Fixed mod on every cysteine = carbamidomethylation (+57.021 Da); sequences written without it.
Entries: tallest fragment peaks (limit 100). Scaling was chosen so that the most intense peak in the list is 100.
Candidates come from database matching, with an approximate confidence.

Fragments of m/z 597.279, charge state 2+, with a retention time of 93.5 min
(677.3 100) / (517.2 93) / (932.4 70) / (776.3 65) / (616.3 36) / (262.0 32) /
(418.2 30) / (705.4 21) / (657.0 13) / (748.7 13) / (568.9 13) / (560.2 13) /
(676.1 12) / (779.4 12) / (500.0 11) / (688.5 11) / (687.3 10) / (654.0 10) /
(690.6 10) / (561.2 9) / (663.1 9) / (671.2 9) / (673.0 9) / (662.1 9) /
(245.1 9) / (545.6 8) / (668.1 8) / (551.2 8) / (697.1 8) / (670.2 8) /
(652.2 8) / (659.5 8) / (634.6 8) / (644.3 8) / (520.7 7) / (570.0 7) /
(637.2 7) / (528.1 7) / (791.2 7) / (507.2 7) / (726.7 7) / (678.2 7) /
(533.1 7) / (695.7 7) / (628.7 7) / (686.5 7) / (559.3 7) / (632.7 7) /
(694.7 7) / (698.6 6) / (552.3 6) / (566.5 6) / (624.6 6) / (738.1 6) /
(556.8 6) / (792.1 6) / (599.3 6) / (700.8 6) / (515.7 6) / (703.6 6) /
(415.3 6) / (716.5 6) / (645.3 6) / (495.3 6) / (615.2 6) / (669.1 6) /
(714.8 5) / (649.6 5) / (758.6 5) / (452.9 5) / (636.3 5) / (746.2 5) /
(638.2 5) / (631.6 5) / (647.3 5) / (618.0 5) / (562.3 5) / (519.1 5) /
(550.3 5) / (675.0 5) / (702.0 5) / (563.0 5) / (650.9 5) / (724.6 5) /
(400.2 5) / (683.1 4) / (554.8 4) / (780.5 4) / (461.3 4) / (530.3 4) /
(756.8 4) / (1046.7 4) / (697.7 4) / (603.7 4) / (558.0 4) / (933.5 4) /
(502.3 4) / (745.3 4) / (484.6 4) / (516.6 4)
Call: DAPMYVVGVNE - 99%
Modified residues: none
Share of listed intensity explained: 45%
Cleavages seen: 5 of 10
Protein match: Glyceraldehyde-3-phosphate dehydrogenase 1 (tdh1, P78958)
Residues: 127-137
Species: Schizosaccharomyces pombe
Labelled peaks:
245.1 y2-NH3
262.0 y2
418.2 y4
517.2 y5
560.2 b5-H2O
599.3 y6-NH3
616.3 y6
677.3 b6
678.2 b6 iso1
776.3 b7
779.4 y7
780.5 y7 iso1
932.4 b9
933.5 b9 iso1

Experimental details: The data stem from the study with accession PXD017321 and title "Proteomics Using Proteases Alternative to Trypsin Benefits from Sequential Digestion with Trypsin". Species of origin: Schizosaccharomyces pombe OY26. Conditions of this sample: strain: oy26; material: whole cell lysate; extract: in-gel digest with AspN. Proteolysis: Asp-N. The fragmentation method was CID, and the measurements were made on LTQ Orbitrap Elite. The fragment scans are low resolution (about ±0.5 m/z).